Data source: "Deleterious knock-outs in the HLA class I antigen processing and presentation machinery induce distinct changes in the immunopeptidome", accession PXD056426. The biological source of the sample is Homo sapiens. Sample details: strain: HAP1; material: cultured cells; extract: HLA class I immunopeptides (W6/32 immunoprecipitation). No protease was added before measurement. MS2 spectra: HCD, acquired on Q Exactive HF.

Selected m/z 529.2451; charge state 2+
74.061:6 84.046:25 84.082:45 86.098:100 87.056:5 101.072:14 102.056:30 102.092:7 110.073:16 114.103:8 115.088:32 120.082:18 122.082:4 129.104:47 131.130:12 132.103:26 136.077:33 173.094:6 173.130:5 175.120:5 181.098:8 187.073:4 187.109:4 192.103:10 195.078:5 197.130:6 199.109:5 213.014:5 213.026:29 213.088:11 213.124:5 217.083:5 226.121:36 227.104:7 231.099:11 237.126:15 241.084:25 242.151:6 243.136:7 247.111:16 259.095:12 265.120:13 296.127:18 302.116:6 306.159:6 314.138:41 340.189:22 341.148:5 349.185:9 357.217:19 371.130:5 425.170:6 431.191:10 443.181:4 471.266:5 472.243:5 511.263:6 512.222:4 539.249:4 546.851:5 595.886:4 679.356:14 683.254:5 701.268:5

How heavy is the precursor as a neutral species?
It comes to 1056.476 Da, via (m/z − 1.00728) × 2.

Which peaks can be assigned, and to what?
  132.103 y1 +L
  357.217 y3 +PQ
  472.243 y4 +D
  259.095 b2 +EE
  701.268 b6
  242.151 y2-H2O
  243.136 y2-NH3
  340.189 y3-NH3
  241.084 b2-H2O
  683.254 b6-H2O
  102.056 a1
  231.099 a2
  296.127 int PTD-H2O
  314.138 int PTD
  341.148 int DPQ
  443.181 int EPTD
  539.249 int PTDPQ
  74.061 Imm-T
  84.046 Imm-E-H2O
  86.098 Imm-L/I
  101.072 Imm-Q

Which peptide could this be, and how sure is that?
EEEPTDPQL, probability 99%

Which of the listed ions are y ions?
y1, y3 and y4.

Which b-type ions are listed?
b2 and b6.